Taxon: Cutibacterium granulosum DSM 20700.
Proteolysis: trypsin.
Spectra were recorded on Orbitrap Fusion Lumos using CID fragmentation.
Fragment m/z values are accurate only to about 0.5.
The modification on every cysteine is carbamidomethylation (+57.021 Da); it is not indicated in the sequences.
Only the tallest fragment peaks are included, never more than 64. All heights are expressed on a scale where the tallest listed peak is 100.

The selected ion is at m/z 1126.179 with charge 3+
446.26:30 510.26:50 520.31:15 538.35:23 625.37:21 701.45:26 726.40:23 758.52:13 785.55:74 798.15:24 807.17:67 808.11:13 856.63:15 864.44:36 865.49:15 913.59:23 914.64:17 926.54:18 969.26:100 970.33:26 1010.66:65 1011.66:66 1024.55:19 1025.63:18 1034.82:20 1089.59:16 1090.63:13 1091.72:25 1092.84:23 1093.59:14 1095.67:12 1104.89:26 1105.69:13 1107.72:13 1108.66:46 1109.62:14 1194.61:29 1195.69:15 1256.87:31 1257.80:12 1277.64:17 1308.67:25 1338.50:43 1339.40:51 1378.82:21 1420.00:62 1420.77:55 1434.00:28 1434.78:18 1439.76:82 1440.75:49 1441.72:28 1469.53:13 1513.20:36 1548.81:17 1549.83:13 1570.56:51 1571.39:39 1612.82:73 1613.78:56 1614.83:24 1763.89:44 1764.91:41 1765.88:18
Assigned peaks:
| m/z | ion |
|---|---|
| 510.26 | y4 |
| 520.31 | b5-18 |
| 538.35 | b5 |
| 625.37 | y5 |
| 701.45 | b6 |
| 726.40 | y6 |
| 758.52 | y13^2 |
| 807.17 | y14^2 |
| 856.63 | y15^2 |
| 864.44 | b7 |
| 865.49 | b7+i |
| 926.54 | y8 |
| 969.26 | y18^2 |
| 1024.55 | b8 |
| 1034.82 | y19^2 |
| 1089.59 | y9 |
| 1090.63 | y9+i |
| 1091.72 | y20^2 |
| 1093.59 | b20^2 |
| 1194.61 | b10 |
| 1195.69 | b10+i |
| 1256.87 | y23^2 |
| 1277.64 | y11 |
| 1308.67 | b11 |
| 1338.50 | y24^2 |
| 1378.82 | y12 |
| 1420.00 | y25^2 |
| 1434.00 | b26^2 |
| 1439.76 | b12 |
| 1440.75 | b12+i |
| 1469.53 | y26^2 |
| 1570.56 | y28^2 |
| 1612.82 | y14 |
| 1613.78 | y14+i |
| 1763.89 | b16 |
| 1764.91 | b16+i |
Candidates, best first:
1. VHDSVYYCVANMPGAVPHTSTYSLTN[Deamidated]STM[Oxidation]R with an M+1 precursor (55%)
2. VHDSVYYCVAN[Deamidated]MPGAVPHTSTYSLTN[Deamidated]STM[Oxidation]R (15%)